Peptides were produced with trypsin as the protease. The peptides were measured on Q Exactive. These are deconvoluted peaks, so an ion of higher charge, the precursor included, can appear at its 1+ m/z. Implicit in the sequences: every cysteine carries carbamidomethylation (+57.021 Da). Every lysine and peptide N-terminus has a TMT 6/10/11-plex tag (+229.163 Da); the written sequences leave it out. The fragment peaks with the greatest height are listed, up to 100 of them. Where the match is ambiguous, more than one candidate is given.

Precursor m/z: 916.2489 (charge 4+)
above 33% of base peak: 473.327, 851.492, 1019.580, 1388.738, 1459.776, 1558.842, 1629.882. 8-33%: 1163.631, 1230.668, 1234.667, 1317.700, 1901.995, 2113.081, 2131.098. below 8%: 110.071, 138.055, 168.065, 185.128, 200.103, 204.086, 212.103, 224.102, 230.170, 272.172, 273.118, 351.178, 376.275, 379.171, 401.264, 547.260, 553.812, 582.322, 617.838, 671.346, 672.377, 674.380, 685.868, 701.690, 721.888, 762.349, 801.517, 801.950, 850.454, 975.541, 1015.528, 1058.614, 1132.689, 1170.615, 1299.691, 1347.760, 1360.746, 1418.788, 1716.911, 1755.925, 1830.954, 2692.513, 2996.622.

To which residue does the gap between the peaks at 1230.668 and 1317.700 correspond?
The gap amounts to 87.032; the matching residue is serine (S) at residue mass 87.032.

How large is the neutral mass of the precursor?
3660.966 Da = 4 × (m/z − 1.00728).

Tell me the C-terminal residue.
Lysine, i.e. K.

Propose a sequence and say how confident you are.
{"KVDEGAGDSAAVASGGAQTLALAGSPAPSGHPK": 0.99}

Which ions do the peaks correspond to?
{"immonium H": 110.071, "int(LA)": 185.128, "int(AQ)": 200.103, "cleaved tag": 230.170, "int(ASGG)": 273.118, "y1": 376.275, "int(PSGH)": 379.171, "b3²⁺": 401.264, "y2": 473.327, "int(PAPSGH)": 547.260, "y9²⁺": 553.812, "y10²⁺": 582.322, "y11²⁺": 617.838, "y12²⁺": 674.380, "b10-H2O²⁺": 685.868, "b3": 801.517, "b14-NH3²⁺": 850.454, "y6": 851.492, "b18²⁺": 1015.528, "y8": 1019.580, "b6": 1058.614, "y10": 1163.631, "b8": 1230.668, "y11": 1234.667, "b9-H2O": 1299.691, "b9": 1317.700, "y12": 1347.760, "a10": 1360.746, "b10": 1388.738, "y13": 1418.788, "b11": 1459.776, "b12": 1558.842, "b13": 1629.882, "b14": 1716.911, "b15-H2O": 1755.925, "b16": 1830.954, "b17": 1901.995, "b19-H2O": 2113.081, "b19": 2131.098}

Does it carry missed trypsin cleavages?
The count is 1, after K1.

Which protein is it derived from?
Opioid growth factor receptor (OGFR, Q9NZT2), residues 460 to 492.